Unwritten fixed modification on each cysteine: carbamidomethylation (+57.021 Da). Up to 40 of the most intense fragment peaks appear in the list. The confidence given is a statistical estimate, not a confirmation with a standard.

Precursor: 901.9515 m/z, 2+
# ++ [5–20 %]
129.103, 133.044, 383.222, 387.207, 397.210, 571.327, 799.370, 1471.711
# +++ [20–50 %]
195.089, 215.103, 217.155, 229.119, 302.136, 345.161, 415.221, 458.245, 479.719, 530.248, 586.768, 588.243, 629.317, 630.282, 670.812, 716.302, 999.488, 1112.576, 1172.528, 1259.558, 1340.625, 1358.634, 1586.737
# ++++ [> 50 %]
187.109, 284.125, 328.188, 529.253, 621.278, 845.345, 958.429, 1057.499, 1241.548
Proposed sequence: GHYTEGAELVDSVLDVV (prob. 0.99)
Formula: C79H123N19O29
Precursor error: +8.3 ppm
Intensity explained: 81%
Backbone bonds with an ion: 11 of 16
Observed mass: 1801.888 Da
Peptide ends: one end was not made by the enzyme
Residues the ladder does not order: G1-H2, Y3-E5, G6-A7
Assignments: 187.11 [internal-SV], 195.09 [b2+], 215.10 [internal-VD], 217.16 [y2+], 229.12 [internal-LD], 284.13 [internal-VDS-H2O], 302.14 [internal-VDS], 328.19 [internal-LVD], 415.22 [internal-LVDS], 479.72 [b9++], 529.25 [b10++], 586.77 [b11++], 588.24 [b5+], 621.28 [b12-H2O++], 630.28 [b12++], 670.81 [b13-H2O++], 716.30 [b7+], 845.35 [b8+], 958.43 [b9+], 1057.50 [b10+], 1172.53 [b11+], 1241.55 [b12-H2O+], 1259.56 [b12+], 1340.63 [b13-H2O+], 1358.63 [b13+], 1471.71 [b14+], 1586.74 [b15+]

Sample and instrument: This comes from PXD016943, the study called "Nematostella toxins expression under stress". Sample origin: Nematostella vectensis. Protein cleavage by trypsin. How were the spectra acquired? On Q Exactive, using HCD.